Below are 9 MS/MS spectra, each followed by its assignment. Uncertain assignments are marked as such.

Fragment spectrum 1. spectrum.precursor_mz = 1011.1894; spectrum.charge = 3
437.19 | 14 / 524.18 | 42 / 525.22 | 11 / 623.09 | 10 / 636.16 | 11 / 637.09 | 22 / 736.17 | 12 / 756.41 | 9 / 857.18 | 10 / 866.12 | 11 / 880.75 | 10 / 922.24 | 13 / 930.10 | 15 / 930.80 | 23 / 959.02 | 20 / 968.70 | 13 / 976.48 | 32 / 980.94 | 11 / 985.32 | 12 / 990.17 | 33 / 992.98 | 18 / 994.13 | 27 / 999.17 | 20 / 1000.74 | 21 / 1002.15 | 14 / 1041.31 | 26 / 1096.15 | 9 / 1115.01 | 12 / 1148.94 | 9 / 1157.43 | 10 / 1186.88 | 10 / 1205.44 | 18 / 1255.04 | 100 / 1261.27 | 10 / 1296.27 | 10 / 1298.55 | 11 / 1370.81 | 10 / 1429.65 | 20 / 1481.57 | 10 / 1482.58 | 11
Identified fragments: y3 +YVR 437.19; y4 +S 524.18; y5 +V 623.09; y6 +L 736.17; y8 +GE 922.24; b6 857.18; b12 1481.57; b15++ +SQY 930.80; b19++ 1148.94; b20++ +L 1205.44; b21++ +V 1255.04; b22++ +S 1298.55; b24++ +YV 1429.65; b23-H2O++ 1370.81; a8 1041.31; y4 M+1 525.22; b12 M+1 1482.58
Best match: (+229.16)-INQANSPDLLSVSQYYSGELVSYVR, 90%
Intensity explained: 49%; Backbone bonds with an ion: 9 of 24

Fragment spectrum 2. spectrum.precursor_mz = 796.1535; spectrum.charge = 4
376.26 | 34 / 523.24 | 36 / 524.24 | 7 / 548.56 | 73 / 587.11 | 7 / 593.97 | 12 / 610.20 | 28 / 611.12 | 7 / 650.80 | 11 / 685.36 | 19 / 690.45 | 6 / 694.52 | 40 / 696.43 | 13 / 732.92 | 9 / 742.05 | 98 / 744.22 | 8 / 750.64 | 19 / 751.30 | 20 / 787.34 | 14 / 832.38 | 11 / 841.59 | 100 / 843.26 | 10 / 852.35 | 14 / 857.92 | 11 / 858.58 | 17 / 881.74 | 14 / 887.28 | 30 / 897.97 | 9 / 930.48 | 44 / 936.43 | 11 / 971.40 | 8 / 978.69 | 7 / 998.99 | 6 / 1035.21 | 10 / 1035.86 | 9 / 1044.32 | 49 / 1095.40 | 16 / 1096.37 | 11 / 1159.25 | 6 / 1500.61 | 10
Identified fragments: y1 +K(+229.16) 376.26; y2 +F 523.24; y3 +S 610.20; y7 1095.40; y7++ 548.56; y12++ 841.59; y13++ +L 897.97; b5 744.22; b6 +V 843.26; b7 +Q 971.40; b10++ +SGA 593.97; b11++ +N 650.80; b12++ +S 694.52; b13 +L 1500.61; b13++ 751.30; b18++ 1044.32; y12-H2O++ 832.38; b12-H2O++ 685.36; b13-H2O++ 742.05; b18-H2O++ 1035.21; y2 M+1 524.24; y3 M+1 611.12; y7 M+1 1096.37
Best match: (+229.16)-SEIANVQSGANSLPC(+57.02)SELPC(+57.02)DLSFK(+229.16), 90%
Intensity explained: 73%; Backbone bonds with an ion: 11 of 24

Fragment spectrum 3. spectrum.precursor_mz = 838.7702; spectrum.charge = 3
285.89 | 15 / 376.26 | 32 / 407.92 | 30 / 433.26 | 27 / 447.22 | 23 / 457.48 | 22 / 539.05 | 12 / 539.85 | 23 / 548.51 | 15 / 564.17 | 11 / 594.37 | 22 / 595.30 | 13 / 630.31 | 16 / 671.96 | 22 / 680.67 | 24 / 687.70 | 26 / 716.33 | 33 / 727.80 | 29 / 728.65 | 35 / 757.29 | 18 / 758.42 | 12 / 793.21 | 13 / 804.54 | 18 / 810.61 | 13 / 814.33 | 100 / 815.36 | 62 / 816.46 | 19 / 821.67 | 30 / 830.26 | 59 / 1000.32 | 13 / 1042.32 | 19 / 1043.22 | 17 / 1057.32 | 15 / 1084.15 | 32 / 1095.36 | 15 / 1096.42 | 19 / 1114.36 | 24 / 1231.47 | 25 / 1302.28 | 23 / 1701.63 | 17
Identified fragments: y1 +K(+229.16) 376.26; y2 +G 433.26; y3++ +H 285.89; y5 +PF 814.33; y5++ 407.92; y6++ +V 457.48; y12++ 810.61; b8 1095.36; b10++ +YT 680.67; y7 or y16++ 1042.32; y5 M+1 815.36
Best match: (+229.16)-SNEYGDTVYTIEVPFHGK(+229.16), 90%
Intensity explained: 36%; Backbone bonds with an ion: 8 of 17

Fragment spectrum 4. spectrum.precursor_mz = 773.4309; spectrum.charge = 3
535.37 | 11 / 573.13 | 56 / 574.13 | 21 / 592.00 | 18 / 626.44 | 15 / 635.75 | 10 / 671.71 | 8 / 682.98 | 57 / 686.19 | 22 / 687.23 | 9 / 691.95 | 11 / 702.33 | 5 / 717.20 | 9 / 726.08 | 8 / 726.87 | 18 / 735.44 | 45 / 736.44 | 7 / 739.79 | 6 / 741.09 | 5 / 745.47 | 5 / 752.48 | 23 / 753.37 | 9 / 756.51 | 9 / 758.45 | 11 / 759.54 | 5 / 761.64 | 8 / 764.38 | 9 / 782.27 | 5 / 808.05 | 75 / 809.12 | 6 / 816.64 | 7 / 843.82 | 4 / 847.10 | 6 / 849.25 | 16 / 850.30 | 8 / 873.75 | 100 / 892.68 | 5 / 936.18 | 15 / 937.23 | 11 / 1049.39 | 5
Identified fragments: y5 573.13; y6 +L 686.19; y7 +Y 849.25; y8 +S 936.18; y9 +L 1049.39; b10++ 592.00; b11++ +S 635.75; b12++ +L 691.95; b13++ +S 735.44; b15++ +YL 873.75; b11-H2O++ 626.44; b12-H2O++ 682.98; b14-H2O++ 808.05; y5 M+1 574.13; y6 M+1 687.23; y7 M+1 850.30; y8 M+1 937.23
Best match: (+229.16)-AADAVGEILLSLSYLPTAER, 90%
Intensity explained: 72%; Backbone bonds with an ion: 6 of 19

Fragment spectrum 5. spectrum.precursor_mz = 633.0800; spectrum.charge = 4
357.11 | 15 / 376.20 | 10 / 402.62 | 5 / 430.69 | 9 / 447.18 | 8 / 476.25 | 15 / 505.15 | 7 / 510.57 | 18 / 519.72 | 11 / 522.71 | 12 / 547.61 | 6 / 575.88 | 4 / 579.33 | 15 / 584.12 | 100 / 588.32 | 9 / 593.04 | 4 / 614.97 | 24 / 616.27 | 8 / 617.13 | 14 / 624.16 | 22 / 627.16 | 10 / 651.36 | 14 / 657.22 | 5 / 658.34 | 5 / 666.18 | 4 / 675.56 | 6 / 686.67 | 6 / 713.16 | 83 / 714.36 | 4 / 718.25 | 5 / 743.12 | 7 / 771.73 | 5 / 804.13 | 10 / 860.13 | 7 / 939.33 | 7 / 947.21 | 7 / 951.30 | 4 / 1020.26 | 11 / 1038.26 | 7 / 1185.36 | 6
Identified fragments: y1 +K(+229.16) 376.20; y2 +E 505.15; y9++ 651.36; b9++ 579.33; b10++ +A 614.97; b11++ +S 658.34
Best match: (+229.16)-VPSTETEALASNLMGM(+15.99)FEK(+229.16), 45% or (+229.16)-VPSTETEALASNLM(+15.99)GMFEK(+229.16), 40%
Positional isomers that this scan does not fully resolve.

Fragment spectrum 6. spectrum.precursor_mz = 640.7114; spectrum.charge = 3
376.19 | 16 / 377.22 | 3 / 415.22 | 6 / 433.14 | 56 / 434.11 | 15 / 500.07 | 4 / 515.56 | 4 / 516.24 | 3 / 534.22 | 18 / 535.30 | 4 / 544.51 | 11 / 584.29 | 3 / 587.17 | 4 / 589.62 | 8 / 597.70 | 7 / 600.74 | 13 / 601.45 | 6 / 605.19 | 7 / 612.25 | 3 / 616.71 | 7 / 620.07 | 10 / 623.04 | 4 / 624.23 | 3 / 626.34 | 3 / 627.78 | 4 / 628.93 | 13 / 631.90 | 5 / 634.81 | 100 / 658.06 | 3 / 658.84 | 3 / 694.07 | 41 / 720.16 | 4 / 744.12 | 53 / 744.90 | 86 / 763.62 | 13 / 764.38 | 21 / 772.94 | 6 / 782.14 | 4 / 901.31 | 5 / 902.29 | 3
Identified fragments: y1 +K(+229.16) 376.19; y2 +G 433.14; y3 +T 534.22; y4 +A 605.19; y5 +D 720.16; b6 901.31; b8++ +EG 544.51; b9++ +L 600.74; b11++ +DA 694.07; b12++ +T 744.90; y2-H2O 415.22; precursor-H2O+++ 634.81; y2 M+1 434.11
Best match: (+229.16)-FQVIAIEGLDATGK(+229.16), 99%
Intensity explained: 65%; Backbone bonds with an ion: 7 of 13

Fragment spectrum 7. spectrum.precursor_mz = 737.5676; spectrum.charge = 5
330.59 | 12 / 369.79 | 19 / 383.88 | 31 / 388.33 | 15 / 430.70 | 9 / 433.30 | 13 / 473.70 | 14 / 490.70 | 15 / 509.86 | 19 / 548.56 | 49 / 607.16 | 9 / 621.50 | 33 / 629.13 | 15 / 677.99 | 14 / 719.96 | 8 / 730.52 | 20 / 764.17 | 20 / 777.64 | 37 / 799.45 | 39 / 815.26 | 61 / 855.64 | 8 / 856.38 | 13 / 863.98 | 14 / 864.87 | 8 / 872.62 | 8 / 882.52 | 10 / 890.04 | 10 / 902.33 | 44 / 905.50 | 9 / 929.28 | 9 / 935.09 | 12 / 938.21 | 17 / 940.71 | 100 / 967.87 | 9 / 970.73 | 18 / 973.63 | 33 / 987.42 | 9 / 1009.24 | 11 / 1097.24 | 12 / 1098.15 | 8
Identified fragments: y6++ 388.33; y8++ +QD 509.86; y15++ 938.21; y16++ +V 987.42; y20+++ 777.64; y21+++ +L 815.26; y23+++ +NF 902.33; y24+++ +D 940.71; y25+++ +V 973.63; b5++ 383.88; b6++ +V 433.30; b7++ +D 490.70; b9++ +NF 621.50; b10++ +L 677.99; b12++ +DG 764.17; b13++ +A 799.45; b15++ +LV 905.50; b24+++ 970.73
Best match: (+229.16)-VVNSHVDNFLDGALVLEVDERDQDDEEARR, 99%
Intensity explained: 65%; Backbone bonds with an ion: 11 of 29

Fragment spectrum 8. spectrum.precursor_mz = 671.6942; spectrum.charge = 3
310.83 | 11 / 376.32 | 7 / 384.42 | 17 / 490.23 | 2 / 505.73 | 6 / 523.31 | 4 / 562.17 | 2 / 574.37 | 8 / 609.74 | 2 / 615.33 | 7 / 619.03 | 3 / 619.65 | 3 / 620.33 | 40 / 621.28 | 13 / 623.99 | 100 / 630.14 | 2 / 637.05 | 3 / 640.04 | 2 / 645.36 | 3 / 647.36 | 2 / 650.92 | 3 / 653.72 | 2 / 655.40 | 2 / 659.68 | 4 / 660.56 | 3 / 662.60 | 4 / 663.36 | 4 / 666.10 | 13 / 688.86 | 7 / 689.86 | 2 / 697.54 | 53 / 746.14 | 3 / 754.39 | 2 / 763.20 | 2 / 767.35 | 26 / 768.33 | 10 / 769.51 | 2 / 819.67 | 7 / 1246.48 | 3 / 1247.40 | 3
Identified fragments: y1 +K(+229.16) 376.32; y2 +F 523.31; y3 +P 620.33; y3++ 310.83; y4 +F 767.35; y4++ 384.42; b4 630.14; b9++ 574.37; b10 +V 1246.48; b10++ 623.99; b11++ +F 697.54; precursor-H2O+++ 666.10; y3 M+1 621.28; y4 M+1 768.33; b10 M+1 1247.40
Best match: (+229.16)-AAEETTSNNVFPFK(+229.16), 90%
Intensity explained: 79%; Backbone bonds with an ion: 6 of 13

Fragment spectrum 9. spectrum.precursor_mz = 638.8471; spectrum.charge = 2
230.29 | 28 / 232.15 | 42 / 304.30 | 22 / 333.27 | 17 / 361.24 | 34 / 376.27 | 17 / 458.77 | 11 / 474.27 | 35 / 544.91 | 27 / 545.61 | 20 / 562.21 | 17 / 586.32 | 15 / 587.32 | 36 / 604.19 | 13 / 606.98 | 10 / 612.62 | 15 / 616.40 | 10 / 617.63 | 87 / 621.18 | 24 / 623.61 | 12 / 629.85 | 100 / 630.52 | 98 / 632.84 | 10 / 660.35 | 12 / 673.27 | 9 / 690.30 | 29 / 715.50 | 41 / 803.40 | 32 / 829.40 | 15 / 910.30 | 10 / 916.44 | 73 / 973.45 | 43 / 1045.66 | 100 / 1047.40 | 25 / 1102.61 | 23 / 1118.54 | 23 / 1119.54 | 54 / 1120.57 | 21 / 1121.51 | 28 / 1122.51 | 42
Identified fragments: y2 +GR 232.15; y5 +NSE 562.21; y6 +Q 690.30; y7 +L 803.40; y8 +L 916.44; y8++ 458.77; b2 +(+229.16)-ML 474.27; b3 +L 587.32; b4 +Q 715.50; b5 +N 829.40; b7 +SE 1045.66; b8 +G 1102.61; y6-NH3 673.27; a1 333.27; b1 or y3 361.24; precursor-H2O++ 629.85
Best match: (+229.16)-MLLQNSEGR, 99%
Intensity explained: 48%; Backbone bonds with an ion: 7 of 8

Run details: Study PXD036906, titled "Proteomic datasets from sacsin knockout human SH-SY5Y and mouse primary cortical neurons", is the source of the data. Sample source (organism): Mus musculus. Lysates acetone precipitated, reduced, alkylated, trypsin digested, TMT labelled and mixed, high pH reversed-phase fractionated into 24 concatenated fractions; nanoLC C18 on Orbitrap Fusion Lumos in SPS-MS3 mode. Proteins were subjected to digestion with trypsin. Fragmentation was carried out by CID. Fragment tolerance: 0.5 m/z.